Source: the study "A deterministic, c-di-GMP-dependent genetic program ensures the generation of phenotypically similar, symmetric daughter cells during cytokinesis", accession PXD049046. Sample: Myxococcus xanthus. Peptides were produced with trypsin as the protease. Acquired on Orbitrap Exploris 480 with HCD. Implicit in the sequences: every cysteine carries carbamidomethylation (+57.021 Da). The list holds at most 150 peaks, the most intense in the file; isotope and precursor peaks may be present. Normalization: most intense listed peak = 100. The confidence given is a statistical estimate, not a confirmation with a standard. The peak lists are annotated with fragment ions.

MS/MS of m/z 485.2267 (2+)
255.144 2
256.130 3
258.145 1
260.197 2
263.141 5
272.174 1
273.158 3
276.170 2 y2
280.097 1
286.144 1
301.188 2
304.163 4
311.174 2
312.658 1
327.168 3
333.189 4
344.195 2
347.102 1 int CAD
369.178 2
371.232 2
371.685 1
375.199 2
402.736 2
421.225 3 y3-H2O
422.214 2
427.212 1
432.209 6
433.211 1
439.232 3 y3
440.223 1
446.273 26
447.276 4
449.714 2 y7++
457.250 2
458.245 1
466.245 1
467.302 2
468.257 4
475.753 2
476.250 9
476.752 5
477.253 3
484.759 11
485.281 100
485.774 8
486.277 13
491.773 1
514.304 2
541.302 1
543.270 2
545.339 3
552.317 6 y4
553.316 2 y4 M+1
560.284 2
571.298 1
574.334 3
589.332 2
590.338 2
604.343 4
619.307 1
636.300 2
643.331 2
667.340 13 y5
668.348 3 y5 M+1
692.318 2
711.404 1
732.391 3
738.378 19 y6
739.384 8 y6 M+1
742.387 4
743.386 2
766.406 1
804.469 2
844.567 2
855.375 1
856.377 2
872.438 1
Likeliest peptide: ACADIYRT - confident, 99%
Formula: C40H64N12O14S
Monoisotopic mass: 968.4386 Da
Mass error: +0.3 ppm
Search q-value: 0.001
Residues whose order the peaks leave open: R7-T8